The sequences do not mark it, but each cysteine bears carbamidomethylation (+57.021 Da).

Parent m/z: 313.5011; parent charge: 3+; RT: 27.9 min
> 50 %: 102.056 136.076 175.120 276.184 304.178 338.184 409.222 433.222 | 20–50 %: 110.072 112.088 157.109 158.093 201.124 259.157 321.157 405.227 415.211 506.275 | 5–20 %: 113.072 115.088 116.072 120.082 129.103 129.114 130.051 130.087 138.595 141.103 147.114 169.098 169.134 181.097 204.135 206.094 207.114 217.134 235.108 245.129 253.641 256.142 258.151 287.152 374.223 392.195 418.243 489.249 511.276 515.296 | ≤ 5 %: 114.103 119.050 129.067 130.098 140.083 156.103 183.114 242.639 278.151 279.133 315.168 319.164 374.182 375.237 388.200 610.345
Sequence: RFEPAYR
Match probability: 99%
Mods: none | Explained intensity: 74% | Cleavages seen: 5 of 6 | Species: Candida albicans | Observed mass: 937.481 Da
Peaks accounted for:
m/z 175.120: y1 +R
m/z 338.184: y2 +Y
m/z 409.222: y3 +A
m/z 506.275: y4 +P
m/z 253.641: y4 2+
m/z 304.178: b2 +RF
m/z 433.222: b3 +E
m/z 157.109: y1-H2O
m/z 158.093: y1-NH3
m/z 321.157: y2-NH3
m/z 392.195: y3-NH3
m/z 489.249: y4-NH3
m/z 245.129: y4-NH3 2+
m/z 287.152: b2-NH3
m/z 415.211: b3-H2O
m/z 374.182: b6-NH3 2+
m/z 129.114: a1
m/z 276.184: a2
m/z 405.227: a3
m/z 141.103: int PA-CO
m/z 169.098: int PA
m/z 207.114: int AY-CO
m/z 235.108: int AY
m/z 102.056: immonium E
m/z 112.088: immonium R-NH3
m/z 120.082: immonium F
m/z 136.076: immonium Y

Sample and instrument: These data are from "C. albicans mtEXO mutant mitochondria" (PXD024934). The sample derives from Candida albicans. Experimental condition: material: isolated mitochondria; extract: FASP trypsin digest. Digestion enzyme: trypsin. For these measurements the instrument was LTQ Orbitrap Elite and fragmentation was done by HCD.